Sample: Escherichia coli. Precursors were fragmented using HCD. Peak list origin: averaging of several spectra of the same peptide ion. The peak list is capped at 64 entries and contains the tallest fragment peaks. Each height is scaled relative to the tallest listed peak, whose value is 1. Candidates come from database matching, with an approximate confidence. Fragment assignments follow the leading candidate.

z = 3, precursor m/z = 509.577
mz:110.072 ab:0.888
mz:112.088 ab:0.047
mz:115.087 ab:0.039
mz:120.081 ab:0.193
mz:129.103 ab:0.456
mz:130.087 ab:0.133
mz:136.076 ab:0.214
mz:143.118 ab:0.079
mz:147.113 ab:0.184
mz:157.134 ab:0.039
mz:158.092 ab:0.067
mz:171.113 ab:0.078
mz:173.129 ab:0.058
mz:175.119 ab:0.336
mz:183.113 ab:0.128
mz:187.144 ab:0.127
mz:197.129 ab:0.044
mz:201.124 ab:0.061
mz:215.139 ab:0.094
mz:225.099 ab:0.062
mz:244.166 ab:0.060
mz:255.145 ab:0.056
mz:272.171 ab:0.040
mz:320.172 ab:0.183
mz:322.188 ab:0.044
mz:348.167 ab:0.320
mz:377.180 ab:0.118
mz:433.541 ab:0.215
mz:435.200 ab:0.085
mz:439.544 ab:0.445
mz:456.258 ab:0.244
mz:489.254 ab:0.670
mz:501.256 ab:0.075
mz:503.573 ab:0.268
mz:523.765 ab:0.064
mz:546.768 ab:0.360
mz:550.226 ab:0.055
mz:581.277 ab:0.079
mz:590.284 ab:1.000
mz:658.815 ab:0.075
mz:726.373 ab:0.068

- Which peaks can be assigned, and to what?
  y1	175.119
y2	272.171
y4	456.258
y8²⁺	489.254
y9²⁺	546.768
y10²⁺	590.284
y11²⁺	658.815
y11³⁺	439.544
b3	348.167
b4	435.200
b5	550.226
y1-NH3	158.092
y2-NH3	255.145
y6-NH3	726.373
y10-H2O²⁺	581.277
a2	183.113
a3	320.172
parent-H2O³⁺	503.573
int. HS	225.099
Imm-H	110.072
Imm-R-NH3	112.088
Imm-F	120.081

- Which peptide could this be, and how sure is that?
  {"Q[-17.0265]VHSN[+0.9840]SFMRPSPR": "99%"}